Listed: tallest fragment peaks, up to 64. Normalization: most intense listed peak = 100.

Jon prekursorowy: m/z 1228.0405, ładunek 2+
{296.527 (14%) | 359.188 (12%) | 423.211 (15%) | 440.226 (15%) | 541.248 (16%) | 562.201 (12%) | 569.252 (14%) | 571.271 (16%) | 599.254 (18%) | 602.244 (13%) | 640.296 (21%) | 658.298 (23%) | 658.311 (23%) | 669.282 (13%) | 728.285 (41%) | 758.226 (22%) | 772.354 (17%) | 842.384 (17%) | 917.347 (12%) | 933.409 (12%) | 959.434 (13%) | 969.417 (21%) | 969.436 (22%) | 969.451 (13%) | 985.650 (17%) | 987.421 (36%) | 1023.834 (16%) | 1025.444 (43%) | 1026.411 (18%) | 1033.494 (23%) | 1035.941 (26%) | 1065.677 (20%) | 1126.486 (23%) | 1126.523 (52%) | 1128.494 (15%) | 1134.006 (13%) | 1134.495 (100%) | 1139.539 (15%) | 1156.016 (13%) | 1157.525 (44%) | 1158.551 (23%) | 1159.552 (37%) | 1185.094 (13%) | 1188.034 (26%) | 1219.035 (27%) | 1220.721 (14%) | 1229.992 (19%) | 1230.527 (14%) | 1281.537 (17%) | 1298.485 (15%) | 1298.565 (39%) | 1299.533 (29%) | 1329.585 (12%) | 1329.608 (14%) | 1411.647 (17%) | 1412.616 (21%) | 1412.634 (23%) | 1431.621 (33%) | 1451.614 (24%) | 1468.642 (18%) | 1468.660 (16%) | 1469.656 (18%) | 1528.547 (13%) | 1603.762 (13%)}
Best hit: STPTAEAEEAGIGDTPSLEDEAAGH
Chance of being right: 90%
Also possible: none close
Formula: C100H155N27O45
Calculated monoisotopic mass: 2454.0670 Da
Precursor error: -0.2 ppm
Matched intensity: 33%
Backbone bonds with an ion: 8 of 24
Species: Homo sapiens
Neutral mass: 2454.066 Da
Specificity: one end was not made by the enzyme
Order taken from the database: S1-T2, P3-A7, E8-A10, G13-D14, P16-L18, E19-H25
Explained peaks: 569.252: b6-H2O | 640.296: b7-H2O | 658.298: b7 | 728.285: y7 | 959.434: a10 | 969.417: b10-H2O | 987.421: b10 | 1025.444: y10 | 1126.486: y11 | 1134.006: y23^2 | 1139.539: b12-H2O | 1157.525: b12 | 1219.035: prec-H2O^2 | 1298.565: y13 | 1329.585: b14 | 1411.647: y14 | 1412.616: b15-H2O | 1468.660: y15 | 1469.656: y15 M+1

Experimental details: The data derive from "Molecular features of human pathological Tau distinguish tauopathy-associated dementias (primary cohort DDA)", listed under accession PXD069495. The sample originates from Homo sapiens. Recorded for this sample: material: cerebral cortex; clinical group: Alzheimer disease; extract: sarkosyl-insoluble fraction. Digestion protease: trypsin. The spectra were recorded on timsTOF Pro.